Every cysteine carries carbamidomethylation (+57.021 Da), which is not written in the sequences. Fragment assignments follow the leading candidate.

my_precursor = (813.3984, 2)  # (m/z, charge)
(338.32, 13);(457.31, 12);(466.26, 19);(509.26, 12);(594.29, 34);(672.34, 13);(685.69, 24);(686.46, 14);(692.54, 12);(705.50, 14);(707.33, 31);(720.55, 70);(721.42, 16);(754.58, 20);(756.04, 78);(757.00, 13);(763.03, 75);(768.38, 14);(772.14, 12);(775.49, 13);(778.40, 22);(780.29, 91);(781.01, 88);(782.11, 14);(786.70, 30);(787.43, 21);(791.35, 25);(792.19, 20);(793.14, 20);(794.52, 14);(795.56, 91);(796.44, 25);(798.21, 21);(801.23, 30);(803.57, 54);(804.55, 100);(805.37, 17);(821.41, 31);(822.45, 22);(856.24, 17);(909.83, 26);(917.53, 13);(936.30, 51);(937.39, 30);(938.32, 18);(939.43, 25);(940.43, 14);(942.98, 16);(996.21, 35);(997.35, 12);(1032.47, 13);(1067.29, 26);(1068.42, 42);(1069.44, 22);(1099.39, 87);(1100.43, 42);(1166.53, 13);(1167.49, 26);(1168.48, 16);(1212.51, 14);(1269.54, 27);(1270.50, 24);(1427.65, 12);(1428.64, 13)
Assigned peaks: 466.26 is y3 +QYR | 594.29 is y4 +Q | 707.33 is y5 +L | 821.41 is y6 +N | 936.30 is y7 +D | 1099.39 is y8 +Y | 1212.51 is y9 +L | 1269.54 is y10 +G | 685.69 is y11 2+ +T | 1427.65 is y12 +G | 763.03 is y13 2+ +P | 1032.47 is b10 | 509.26 is b6-H2O | 672.34 is b7-H2O | 804.55 is p-H2O 2+ | 937.39 is y7 isotope | 1100.43 is y8 isotope | 1428.64 is y12 isotope
Putative peptide: TPGTGLYDNLQQYR - 99%
Elemental formula: C71H108N20O24
Error: -1.4 ppm
Explained intensity: 33%
Cleavages seen: 11 of 13
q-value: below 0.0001
Order taken from the database: Q12-R14

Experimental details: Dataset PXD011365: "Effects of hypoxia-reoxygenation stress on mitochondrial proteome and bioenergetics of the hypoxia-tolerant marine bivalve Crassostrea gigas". This one is from Magallana gigas. Sample details: material: gill mitochondria; extract: phosphoprotein-enriched mitochondrial proteins. The digestion used trypsin. The fragment scans are low resolution (about ±0.5 m/z).